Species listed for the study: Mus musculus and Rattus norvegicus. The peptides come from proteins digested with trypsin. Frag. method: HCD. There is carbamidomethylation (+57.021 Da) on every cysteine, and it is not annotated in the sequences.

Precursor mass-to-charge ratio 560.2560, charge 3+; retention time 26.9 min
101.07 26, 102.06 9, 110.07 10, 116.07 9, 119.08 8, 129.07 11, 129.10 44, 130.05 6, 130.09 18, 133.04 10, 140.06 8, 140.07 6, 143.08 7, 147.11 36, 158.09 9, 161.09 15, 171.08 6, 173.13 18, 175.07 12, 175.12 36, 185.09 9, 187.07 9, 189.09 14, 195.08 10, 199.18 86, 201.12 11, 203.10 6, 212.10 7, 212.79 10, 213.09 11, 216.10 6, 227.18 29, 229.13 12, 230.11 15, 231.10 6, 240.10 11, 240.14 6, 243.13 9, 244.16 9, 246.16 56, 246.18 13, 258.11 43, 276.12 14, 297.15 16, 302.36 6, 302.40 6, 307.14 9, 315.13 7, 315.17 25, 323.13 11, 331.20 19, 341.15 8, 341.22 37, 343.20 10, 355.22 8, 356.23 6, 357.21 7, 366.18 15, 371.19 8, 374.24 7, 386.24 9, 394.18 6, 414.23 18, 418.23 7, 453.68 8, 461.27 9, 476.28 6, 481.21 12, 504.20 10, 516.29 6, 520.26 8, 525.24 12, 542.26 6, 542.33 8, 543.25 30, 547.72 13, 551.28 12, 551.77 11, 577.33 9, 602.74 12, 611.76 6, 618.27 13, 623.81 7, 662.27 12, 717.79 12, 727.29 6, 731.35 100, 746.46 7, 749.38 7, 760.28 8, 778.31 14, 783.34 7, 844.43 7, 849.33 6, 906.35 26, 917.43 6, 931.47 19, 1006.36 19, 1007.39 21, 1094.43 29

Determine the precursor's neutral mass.
Evaluating 3 × (m/z − 1.00728) gives 1677.746 Da.

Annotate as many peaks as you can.
y1 +K = 147.11, y2 +C = 307.14, y3 +S = 394.18, y4 +S = 481.21, y5 +H = 618.27, y7 +AC = 849.33, y8 +G = 906.35, y8(2+) = 453.68, y9(2+) +T = 504.20, y10 +S = 1094.43, y10(2+) = 547.72, y11(2+) +Q = 611.76, y12(2+) +T = 662.27, y14(2+) +LE = 783.34, b2 +LL = 227.18, y1-18 = 129.10, y1-17 = 130.09, y6-18 = 760.28, y11-18(2+) = 602.74, y13-18(2+) = 717.79, a2 = 199.18, internal-TGA-18 = 212.10, internal-TGA = 230.11, Imm-Q = 101.07, Imm-E = 102.06, Imm-H = 110.07, Imm-C(cam) = 133.04

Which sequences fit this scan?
{"LLETQSTGACHSSCK": "99%"}